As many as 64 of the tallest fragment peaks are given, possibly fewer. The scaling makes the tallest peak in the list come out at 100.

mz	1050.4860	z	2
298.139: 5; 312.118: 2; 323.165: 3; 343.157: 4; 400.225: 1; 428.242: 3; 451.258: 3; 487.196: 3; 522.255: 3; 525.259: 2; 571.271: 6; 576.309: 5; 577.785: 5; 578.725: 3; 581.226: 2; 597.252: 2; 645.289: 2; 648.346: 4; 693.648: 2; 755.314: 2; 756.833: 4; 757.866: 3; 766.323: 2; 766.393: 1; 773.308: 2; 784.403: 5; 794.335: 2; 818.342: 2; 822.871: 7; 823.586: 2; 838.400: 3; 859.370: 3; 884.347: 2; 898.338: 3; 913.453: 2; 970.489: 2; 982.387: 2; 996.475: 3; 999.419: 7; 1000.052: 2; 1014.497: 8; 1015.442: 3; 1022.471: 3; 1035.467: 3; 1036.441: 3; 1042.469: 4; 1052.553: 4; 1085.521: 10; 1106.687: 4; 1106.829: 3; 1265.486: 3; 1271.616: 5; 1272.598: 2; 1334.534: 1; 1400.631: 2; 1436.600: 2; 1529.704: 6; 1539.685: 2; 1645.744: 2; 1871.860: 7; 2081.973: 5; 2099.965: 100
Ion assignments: 576.31 is y5, 784.40 is y7 +HA, 913.45 is y8 +E, 1014.50 is y9 +T, 1085.52 is y10 +A, 1271.62 is y11 +W, 1400.63 is y12 +E, 1529.70 is y13 +E, 822.87 is y14++ +D, 1871.86 is y16 +NL, 343.16 is b3 +LDN, 571.27 is b5 +LD, 1015.44 is b8 +EEW, 766.39 is y7-H2O, 996.48 is y9-H2O, 756.83 is y13-NH3++, 1436.60 is b12-NH3, 2099.97 is precursor
Call: LDNLDEEWATEHASQVSR (prob. 99%)
Chemical formula: C88H134N26O34 | Calculated monoisotopic mass: 2098.9556 Da | Mass error: +0.9 ppm | Bonds covered: 11 of 17 | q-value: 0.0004 | Protein match: Protein odr-4 homolog (Odr4, Q4PJX1) | Residues: 64-81 | Measured neutral mass: 2098.957 Da | Order taken from the database: L1-D2, H12-A13, S14-R18

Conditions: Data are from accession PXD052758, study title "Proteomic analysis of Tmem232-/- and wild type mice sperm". The sample comes from Mus musculus. enzyme=trypsin. Tandem mass spectra were obtained on timsTOF Pro. The peak lists were processed by MaxQuant, which moves fragments of known charge to their 1+ m/z.